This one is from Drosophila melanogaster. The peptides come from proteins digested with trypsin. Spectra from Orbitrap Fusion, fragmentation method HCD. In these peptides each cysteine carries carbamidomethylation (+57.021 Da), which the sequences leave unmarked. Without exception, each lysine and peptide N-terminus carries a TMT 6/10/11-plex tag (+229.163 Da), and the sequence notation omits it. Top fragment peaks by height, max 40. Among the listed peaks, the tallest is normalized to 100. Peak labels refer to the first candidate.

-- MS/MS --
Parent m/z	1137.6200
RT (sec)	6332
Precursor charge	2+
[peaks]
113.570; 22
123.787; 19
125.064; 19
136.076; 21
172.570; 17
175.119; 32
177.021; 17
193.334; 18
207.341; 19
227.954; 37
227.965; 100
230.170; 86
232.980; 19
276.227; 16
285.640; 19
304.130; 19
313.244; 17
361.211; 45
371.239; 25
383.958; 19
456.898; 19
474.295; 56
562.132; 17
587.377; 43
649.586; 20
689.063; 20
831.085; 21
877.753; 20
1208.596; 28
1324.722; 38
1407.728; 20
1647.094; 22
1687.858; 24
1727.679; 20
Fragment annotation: 175.12 is y1; 230.17 is whole tag; 361.21 is b1; 371.24 is y3; 474.30 is b2; 587.38 is b3; 1208.60 is b8; 1324.72 is y11; 1687.86 is y14
Peptide call: MLITFDEELNQLQVPVR - highly likely
Elemental formula: C99[13C]4H169N24[15N]O30S | Theoretical neutral mass: 2273.2292 Da | Mass error: -1.7 ppm | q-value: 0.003 | Source protein: 26S proteasome non-ATPase regulatory subunit 2 (Rpn1, Q9VW54) | Residues: 840-856 | Neutral mass: 2273.225 Da | Stretches of unproven order: T4-D6, L9-V14, P15-V16